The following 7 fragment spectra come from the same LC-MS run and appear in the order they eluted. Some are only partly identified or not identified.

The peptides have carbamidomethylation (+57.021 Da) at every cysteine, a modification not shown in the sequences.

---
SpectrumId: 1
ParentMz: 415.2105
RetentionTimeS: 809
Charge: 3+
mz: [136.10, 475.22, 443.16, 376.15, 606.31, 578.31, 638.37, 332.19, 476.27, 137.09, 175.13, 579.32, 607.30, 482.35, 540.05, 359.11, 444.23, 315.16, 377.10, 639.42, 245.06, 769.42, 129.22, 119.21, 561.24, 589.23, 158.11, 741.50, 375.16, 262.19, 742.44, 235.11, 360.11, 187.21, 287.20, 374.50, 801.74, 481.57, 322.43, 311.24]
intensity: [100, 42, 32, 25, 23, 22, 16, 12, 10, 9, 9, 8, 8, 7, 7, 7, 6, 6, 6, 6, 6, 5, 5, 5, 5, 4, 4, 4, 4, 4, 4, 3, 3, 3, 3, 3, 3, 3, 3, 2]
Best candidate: RSAQYYVNSR (prob. 0.99)
Modifications: none
Elemental formula: C53H82N18O17
Intensity explained: 75%
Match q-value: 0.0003
From protein: Small ribosomal subunit protein uS2 (rpsB, A9W4G3)
Position in protein: 87-96
Fragment matches:
- 175.13: y1
- 262.19: y2
- 376.15: y3
- 475.22: y4
- 638.37: y5
- 315.16: b3
- 443.16: b4
- 606.31: b5
- 769.42: b6
- 589.23: b5-17
- 287.20: a3
- 578.31: a5
- 136.10: imm Y
- 377.10: y3 iso1
- 444.23: b4 iso1
- 476.27: y4 iso1
- 607.30: b5 iso1
- 639.42: y5 iso1

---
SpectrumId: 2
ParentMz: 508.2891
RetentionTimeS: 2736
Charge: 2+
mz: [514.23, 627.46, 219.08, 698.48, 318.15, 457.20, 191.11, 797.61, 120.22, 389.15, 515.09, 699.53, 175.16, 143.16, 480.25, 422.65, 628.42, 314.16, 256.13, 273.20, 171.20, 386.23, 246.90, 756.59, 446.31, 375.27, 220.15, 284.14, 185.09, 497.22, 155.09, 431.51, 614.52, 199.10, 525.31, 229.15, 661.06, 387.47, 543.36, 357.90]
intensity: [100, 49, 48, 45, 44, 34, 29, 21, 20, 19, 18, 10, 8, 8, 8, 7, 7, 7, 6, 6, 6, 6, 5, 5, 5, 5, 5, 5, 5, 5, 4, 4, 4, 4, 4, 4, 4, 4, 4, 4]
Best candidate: AFVALGPANR (prob. 0.99)
Modifications: none
Elemental formula: C46H74N14O12
Intensity explained: 78%
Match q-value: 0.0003
Fragment matches:
- 175.16: y1
- 457.20: y4
- 514.23: y5
- 627.46: y6
- 314.16: y6^2
- 698.48: y7
- 797.61: y8
- 219.08: b2
- 318.15: b3
- 389.15: b4
- 497.22: y5-17
- 191.11: a2
- 120.22: imm F
- 515.09: y5 iso1
- 699.53: y7 iso1

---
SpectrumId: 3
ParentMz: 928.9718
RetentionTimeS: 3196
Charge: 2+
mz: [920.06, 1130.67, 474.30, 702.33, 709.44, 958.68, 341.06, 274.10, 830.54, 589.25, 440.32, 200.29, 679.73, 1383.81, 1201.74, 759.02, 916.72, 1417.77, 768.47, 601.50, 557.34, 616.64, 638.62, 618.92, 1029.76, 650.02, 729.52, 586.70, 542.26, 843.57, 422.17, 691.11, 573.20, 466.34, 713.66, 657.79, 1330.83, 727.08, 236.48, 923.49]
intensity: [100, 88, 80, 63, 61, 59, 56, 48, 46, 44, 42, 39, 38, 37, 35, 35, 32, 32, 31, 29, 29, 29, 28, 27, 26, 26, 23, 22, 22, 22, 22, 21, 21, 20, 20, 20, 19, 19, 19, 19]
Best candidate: [Gln->pyro-Glu]-QQTVSEATAQKIDAEVR (prob. 0.99)
Modifications: cyclisation to pyroglutamate on the N-terminus
Elemental formula: C77H129N23O30
Intensity explained: 64%
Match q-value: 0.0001
From protein: ATP-dependent zinc metalloprotease FtsH (ftsH, A0A1S1P8X0)
Position in protein: 538-554
Fragment matches:
- 274.10: y2
- 474.30: y4
- 589.25: y5
- 702.33: y6
- 830.54: y7
- 958.68: y8
- 1029.76: y9
- 1130.67: y10
- 1201.74: y11
- 601.50: y11^2
- 1330.83: y12
- 1417.77: y13
- 759.02: y14^2
- 341.06: b3
- 440.32: b4
- 1383.81: b13
- 422.17: b4-18
- 709.44: y13^2 or b7-18
- 920.06: precursor-18^2

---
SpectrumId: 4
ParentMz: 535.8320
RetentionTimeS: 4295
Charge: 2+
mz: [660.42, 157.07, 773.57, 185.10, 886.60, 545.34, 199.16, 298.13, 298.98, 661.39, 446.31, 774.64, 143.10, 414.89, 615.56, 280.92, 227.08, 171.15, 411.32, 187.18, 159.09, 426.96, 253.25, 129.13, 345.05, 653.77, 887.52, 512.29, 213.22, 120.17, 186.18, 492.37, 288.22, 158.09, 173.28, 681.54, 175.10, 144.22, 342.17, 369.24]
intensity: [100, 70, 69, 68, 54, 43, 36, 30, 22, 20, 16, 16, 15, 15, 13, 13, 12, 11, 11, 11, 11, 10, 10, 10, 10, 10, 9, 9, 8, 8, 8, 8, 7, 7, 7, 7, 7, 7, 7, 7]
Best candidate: AIILDVTGLR (prob. 0.50); or ALILDVTGLR (prob. 0.50)
The I/L forms fit the peaks equally well.
Fragment matches under the best match:
- 175.10: y1
- 288.22: y2
- 446.31: y4
- 545.34: y5
- 660.42: y6
- 773.57: y7
- 886.60: y8
- 185.10: b2
- 298.13: b3
- 411.32: b4
- 157.07: a2
- 661.39: y6 iso1
- 774.64: y7 iso1
- 887.52: y8 iso1

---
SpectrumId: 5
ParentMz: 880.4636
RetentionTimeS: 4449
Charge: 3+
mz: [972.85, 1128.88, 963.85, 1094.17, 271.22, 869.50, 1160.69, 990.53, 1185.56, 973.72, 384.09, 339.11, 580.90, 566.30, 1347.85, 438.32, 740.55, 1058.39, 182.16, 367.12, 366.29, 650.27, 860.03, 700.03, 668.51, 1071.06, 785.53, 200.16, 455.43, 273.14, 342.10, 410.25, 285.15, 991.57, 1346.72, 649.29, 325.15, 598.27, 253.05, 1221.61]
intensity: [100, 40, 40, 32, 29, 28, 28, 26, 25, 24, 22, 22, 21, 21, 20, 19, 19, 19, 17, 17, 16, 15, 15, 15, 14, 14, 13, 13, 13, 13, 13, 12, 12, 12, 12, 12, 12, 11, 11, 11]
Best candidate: QAAIAAGIPEKATAWGLNQVCGSGLR (prob. 0.90)
Modifications: only the fixed ones
Elemental formula: C114H187N35O35S
Intensity explained: 57%
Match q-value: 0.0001
Fragment matches:
- 649.29: y6
- 990.53: y9
- 1160.69: y11
- 580.90: y11^2
- 1346.72: y12
- 972.85: y18^2
- 1128.88: y22^2
- 1185.56: y23^2
- 200.16: b2
- 271.22: b3
- 384.09: b4
- 455.43: b5
- 740.55: b15^2
- 182.16: b2-18
- 253.05: b3-18
- 366.29: b4-18
- 438.32: b5-17
- 566.30: b7-17
- 668.51: a8
- 991.57: y9 iso1

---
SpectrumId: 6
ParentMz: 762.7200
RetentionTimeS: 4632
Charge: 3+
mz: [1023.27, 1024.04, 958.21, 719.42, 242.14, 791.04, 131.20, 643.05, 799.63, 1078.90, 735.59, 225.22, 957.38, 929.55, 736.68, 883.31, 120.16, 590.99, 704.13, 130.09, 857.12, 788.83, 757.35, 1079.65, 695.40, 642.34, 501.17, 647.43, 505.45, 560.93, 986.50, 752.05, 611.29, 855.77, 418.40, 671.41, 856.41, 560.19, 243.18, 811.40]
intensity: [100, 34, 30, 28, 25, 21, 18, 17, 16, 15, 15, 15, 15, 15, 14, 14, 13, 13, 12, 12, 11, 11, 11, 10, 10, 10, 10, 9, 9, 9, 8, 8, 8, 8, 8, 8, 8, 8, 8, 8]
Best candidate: LQMGGSDQWGNIVNGIDLGRR (prob. 0.90)
Modifications: none
Elemental formula: C96H156N32O31S
Intensity explained: 37%
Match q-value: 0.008
From protein: Tyrosine--tRNA ligase (tyrS, A0AAX3W9T0)
Position in protein: 199-219
Fragment matches:
- 501.17: y4
- 642.34: y12^2
- 735.59: y13^2
- 799.63: y14^2
- 857.12: y15^2
- 957.38: y18^2
- 1023.27: y19^2
- 242.14: b2
- 225.22: b2-17
- 671.41: b7-18
- 986.50: b9-17

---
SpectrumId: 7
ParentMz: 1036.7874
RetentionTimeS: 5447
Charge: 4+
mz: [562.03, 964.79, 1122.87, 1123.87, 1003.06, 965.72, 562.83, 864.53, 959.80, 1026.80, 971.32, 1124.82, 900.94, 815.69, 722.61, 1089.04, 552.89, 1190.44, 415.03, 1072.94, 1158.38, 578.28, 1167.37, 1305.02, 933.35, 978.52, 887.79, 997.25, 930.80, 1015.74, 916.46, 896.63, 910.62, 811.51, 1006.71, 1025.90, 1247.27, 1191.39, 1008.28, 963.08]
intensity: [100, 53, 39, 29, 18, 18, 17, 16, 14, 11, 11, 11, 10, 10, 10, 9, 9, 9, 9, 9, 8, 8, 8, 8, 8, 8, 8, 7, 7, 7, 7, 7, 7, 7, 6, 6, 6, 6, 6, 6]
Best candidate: YGGSNVGNMGGVQSQAEQSHGQPHSLSLTLPPLSTLILIR (prob. 0.60)
Fragment matches:
- 815.69: y7
- 1025.90: y9
- 1122.87: y10
- 562.03: y10^2
- 1089.04: y31^3
- 578.28: b6
- 1305.02: b26^2
- 910.62: y8-18
- 964.79: b29-18^3
- 1123.87: y10 iso1

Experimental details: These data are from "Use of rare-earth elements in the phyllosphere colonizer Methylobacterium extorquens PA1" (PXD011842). This one is from Methylorubrum extorquens PA1. The digestion used trypsin. Which instrument and fragmentation? Orbitrap Fusion and HCD. Low-resolution MS/MS; allow 0.5 m/z on fragment masses.